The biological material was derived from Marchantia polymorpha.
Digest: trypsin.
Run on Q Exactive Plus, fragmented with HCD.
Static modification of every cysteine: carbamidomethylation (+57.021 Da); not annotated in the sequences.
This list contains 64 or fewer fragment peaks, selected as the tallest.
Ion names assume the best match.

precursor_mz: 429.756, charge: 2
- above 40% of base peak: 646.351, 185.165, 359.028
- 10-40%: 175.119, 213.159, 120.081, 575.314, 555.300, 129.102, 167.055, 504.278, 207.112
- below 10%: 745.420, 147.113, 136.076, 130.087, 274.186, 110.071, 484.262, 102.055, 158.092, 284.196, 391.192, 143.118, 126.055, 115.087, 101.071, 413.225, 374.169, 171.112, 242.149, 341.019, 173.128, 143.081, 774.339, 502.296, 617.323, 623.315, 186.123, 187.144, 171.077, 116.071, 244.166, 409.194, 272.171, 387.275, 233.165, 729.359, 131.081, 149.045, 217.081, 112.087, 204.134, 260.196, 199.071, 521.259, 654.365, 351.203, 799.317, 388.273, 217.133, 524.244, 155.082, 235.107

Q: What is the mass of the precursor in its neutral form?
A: It comes to 857.497 Da, via (m/z − 1.00728) × 2.

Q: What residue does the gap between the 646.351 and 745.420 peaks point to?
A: Observed difference: 99.069. Matching residue: valine (V). Residue mass: 99.068.

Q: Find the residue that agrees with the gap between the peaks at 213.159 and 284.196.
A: The two peaks differ by 71.037; this matches alanine (A), residue mass 71.037.

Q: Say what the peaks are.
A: {"y(6)+": 646.351, "a(2)+": 185.165, "y(1)+": 175.119, "b(2)+": 213.159, "y(5)+": 575.314, "y(4)+": 504.278, "y(7)+": 745.420, "immonium E": 102.055, "y(1)-NH3+": 158.092, "b(3)+": 284.196, "y(3)+": 391.192, "internal VA-CO": 143.118, "internal AA-CO": 115.087, "y(3)-NH3+": 374.169, "internal VA": 171.112, "internal VAA": 242.149, "internal AA": 143.081, "internal SE": 217.081, "immonium R-NH3": 112.087, "internal SE-H2O": 199.071}

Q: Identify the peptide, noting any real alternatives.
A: LVAALSER
Estimated confidence: confident

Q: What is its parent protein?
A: Uncharacterized protein (MARPO_0137s0028, A0A2R6W725), residues 82 to 89.

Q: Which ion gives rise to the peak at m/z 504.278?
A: That peak, m/z 504.278, is y(4)+: the last 4 residues (LSER), charge 1+.